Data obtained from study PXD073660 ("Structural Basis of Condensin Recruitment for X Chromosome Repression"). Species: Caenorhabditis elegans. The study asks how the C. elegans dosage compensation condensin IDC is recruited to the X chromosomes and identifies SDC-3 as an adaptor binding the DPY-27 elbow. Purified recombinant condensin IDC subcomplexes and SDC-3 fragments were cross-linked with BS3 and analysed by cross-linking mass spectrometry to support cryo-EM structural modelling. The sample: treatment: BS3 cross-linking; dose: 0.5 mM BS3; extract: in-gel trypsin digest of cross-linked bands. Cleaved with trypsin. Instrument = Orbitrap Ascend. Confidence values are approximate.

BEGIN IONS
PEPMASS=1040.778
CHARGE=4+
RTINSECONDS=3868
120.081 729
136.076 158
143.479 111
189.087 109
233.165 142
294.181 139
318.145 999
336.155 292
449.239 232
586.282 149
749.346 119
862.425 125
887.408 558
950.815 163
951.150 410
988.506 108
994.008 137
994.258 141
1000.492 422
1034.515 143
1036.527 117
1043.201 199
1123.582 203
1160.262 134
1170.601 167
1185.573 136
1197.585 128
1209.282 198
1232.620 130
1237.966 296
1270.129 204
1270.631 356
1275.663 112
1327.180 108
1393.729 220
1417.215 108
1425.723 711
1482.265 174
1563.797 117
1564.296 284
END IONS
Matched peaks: 120.08 = imm. F | 136.08 = imm. Y | 189.09 = b2 | 294.18 = y2 | 318.15 = b3-H2O | 336.16 = b3 | 449.24 = b4 | 887.41 = y8 | 950.82 = y26³⁺ | 951.15 = y26³⁺ M+1 | 988.51 = y27³⁺ | 1000.49 = y9 | 1034.52 = b9 | 1036.53 = prec-NH3⁴⁺ | 1170.60 = y11 | 1197.59 = b10 | 1232.62 = y22-H2O²⁺ | 1237.97 = y33³⁺ | 1270.13 = y23²⁺ | 1270.63 = y23²⁺ M+1 | 1393.73 = y26-CH4SO²⁺ | 1417.22 = y26-NH3²⁺ | 1425.72 = y26²⁺ | 1482.27 = y27²⁺ | 1563.80 = y28²⁺ | 1564.30 = y28²⁺ M+1
Candidate sequences: {"STFLSEQQLYLPTLGIENKPHVAFEM(+15.99)GLLGNSGMFFK": "90%"}
Mods: oxidation on M26; Formula: C191H291N45O55S2; Intensity explained: 79%; Bonds covered: 11 of 36; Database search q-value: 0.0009; Protein match: Condensin complex subunit dpy-26 (dpy-26, G5EGE9); Residues: 819-855; Measured neutral mass: 4159.083 Da